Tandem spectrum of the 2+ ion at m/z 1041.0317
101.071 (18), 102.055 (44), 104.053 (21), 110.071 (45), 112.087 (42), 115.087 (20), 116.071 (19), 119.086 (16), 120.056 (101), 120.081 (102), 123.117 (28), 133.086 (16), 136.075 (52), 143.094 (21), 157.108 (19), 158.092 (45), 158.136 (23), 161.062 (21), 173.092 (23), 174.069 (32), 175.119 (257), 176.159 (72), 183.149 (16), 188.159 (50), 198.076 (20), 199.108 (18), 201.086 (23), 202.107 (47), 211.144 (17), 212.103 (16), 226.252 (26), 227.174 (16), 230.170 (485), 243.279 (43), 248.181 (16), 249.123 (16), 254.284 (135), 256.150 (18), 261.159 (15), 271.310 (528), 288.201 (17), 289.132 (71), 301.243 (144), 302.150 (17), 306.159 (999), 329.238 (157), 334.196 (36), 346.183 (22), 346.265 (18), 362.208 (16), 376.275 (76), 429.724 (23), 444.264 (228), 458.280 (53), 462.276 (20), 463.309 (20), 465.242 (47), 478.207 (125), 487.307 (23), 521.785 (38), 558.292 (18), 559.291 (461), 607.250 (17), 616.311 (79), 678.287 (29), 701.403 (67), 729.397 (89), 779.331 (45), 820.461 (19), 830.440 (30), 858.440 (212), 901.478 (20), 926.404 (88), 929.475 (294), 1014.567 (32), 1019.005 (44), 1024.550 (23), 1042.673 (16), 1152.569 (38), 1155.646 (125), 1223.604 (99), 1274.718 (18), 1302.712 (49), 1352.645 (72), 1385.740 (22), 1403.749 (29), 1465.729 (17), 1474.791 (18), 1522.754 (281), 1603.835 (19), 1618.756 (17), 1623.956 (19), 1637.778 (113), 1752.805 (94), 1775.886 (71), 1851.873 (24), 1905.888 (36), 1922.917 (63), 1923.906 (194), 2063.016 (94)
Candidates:
* [+229.1629]-VDDGLEAIIFTAEGDMR 90%
PTMs: a TMT 6/10/11-plex tag on the N-terminus | Formula: C87[13C]4H146N21[15N]O31S | Error: +6.7 ppm | Matched intensity: 69% | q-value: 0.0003 | Organism: Nematostella vectensis | Order taken from the database: G14-D15
Ion assignments: {"175.119": "y1", "306.159": "y2", "478.207": "y4", "607.250": "y5", "678.287": "y6", "779.331": "y7", "926.404": "y8", "1152.569": "y10", "1223.604": "y11", "1352.645": "y12", "1465.729": "y13", "1522.754": "y14", "1637.778": "y15", "1752.805": "y16", "329.238": "b1", "444.264": "b2", "559.291": "b3", "616.311": "b4", "729.397": "b5", "858.440": "b6", "929.475": "b7", "1155.646": "b9", "1302.712": "b10", "1403.749": "b11", "1474.791": "b12", "1603.835": "b13", "1775.886": "b15", "157.108": "y1-H2O", "158.092": "y1-NH3", "289.132": "y2-NH3", "1024.550": "b8-H2O", "1385.740": "b11-H2O", "301.243": "a1", "701.403": "a5", "830.440": "a6", "901.478": "a7", "1274.718": "a10", "173.092": "internal TA", "201.086": "internal EA", "227.174": "internal II", "249.123": "internal FT", "261.159": "internal IF", "362.208": "internal IFT", "102.055": "E immonium", "104.053": "M immonium", "112.087": "R-NH3 immonium", "120.081": "F immonium", "230.170": "tag ion"}

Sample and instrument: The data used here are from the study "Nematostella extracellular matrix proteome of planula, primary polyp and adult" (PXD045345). Sample source (organism): Nematostella vectensis. The sample: material: decellularized mesoglea (extracellular matrix). Protease used: trypsin. MS used: Q Exactive.